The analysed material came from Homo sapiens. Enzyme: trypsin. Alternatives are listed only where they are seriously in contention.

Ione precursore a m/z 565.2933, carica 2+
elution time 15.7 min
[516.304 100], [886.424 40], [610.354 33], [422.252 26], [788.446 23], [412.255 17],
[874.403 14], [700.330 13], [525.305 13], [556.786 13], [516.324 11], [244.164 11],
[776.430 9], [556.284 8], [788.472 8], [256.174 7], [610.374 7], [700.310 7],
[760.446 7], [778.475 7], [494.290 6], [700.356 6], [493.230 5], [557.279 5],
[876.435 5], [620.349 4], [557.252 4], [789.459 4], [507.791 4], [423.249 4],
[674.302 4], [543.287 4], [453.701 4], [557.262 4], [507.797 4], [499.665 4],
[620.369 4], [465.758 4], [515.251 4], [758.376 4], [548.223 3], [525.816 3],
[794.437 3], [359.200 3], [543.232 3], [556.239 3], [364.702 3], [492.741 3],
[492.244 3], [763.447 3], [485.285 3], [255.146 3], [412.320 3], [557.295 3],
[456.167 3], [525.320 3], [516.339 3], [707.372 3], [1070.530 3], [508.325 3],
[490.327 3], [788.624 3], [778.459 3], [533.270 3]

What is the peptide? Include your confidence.
RVPS(ph)PTPAPK (confidence 0.99)

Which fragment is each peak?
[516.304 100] p-H3PO4 2+, [886.424 40] b8, [610.354 33] y6, [422.252 26] b4-H3PO4, [788.446 23] b8-H3PO4, [412.255 17] y4,
[874.403 14] y8, [700.330 13] ?, [525.305 13] ?, [556.786 13] p-NH3 2+, [516.324 11] ?, [244.164 11] y2,
[776.430 9] y8-H3PO4, [556.284 8] p-H2O 2+, [788.472 8] ?, [256.174 7] b2, [610.374 7] ?, [700.310 7] b6-H2O,
[760.446 7] ?, [778.475 7] ?, [494.290 6] ?, [700.356 6] ?, [493.230 5] ?, [557.279 5] ?,
[876.435 5] ?, [620.349 4] b6-H3PO4, [557.252 4] ?, [789.459 4] ?, [507.791 4] ?, [423.249 4] ?,
[674.302 4] ?, [543.287 4] ?, [453.701 4] ?, [557.262 4] ?, [507.797 4] ?, [499.665 4] ?,
[620.369 4] ?, [465.758 4] ?, [515.251 4] ?, [758.376 4] ?, [548.223 3] ?, [525.816 3] ?,
[794.437 3] ?, [359.200 3] b7-H3PO4 2+, [543.232 3] ?, [556.239 3] ?, [364.702 3] ?, [492.741 3] b9 2+ M+1,
[492.244 3] b9 2+, [763.447 3] ?, [485.285 3] ?, [255.146 3] ?, [412.320 3] ?, [557.295 3] ?,
[456.167 3] ?, [525.320 3] ?, [516.339 3] ?, [707.372 3] ?, [1070.530 3] ?, [508.325 3] ?,
[490.327 3] ?, [788.624 3] ?, [778.459 3] ?, [533.270 3] ?

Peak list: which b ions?
b2, b8 and b9.

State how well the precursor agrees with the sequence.
Expected m/z 565.2919; deviation +2.5 ppm.

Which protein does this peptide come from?
Serine/arginine repetitive matrix protein 2 (SRRM2, Q9UQ35), residues 2578 to 2587.

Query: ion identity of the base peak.
The m/z 516.304 peak is p-H3PO4 2+, meaning the whole peptide after loss of phosphoric acid.